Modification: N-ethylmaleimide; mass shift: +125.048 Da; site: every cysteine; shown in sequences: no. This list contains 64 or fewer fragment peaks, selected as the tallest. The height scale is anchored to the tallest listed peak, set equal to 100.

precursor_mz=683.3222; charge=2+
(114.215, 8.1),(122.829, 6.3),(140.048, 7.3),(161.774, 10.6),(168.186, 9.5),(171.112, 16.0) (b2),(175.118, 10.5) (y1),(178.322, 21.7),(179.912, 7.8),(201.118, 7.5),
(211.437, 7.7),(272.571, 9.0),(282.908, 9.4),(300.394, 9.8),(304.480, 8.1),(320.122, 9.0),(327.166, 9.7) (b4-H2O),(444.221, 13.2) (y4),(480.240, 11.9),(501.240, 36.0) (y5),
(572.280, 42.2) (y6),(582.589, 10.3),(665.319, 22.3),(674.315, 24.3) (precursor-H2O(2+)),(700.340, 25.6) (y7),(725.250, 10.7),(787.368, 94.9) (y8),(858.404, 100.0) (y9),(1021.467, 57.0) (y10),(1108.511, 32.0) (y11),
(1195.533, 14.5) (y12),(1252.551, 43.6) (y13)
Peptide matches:
* IGSSYASQAGGPDR - firm, 99%
Theoretical neutral mass: 1364.6321 Da
Precursor mass error: -1.6 ppm
Observed mass: 1364.630 Da
Residues whose order the peaks leave open: G11-D13

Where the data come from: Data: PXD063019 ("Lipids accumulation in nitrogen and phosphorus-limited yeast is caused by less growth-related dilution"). The study's record names Yarrowia lipolytica and Rhodotorula toruloides. Experimental condition: strain: IFO0880; material: cells; method: label-free data-dependent acquisition, Orbitrap Fusion Lumos. Proteins were cut into peptides with trypsin. The method of fragmentation was HCD.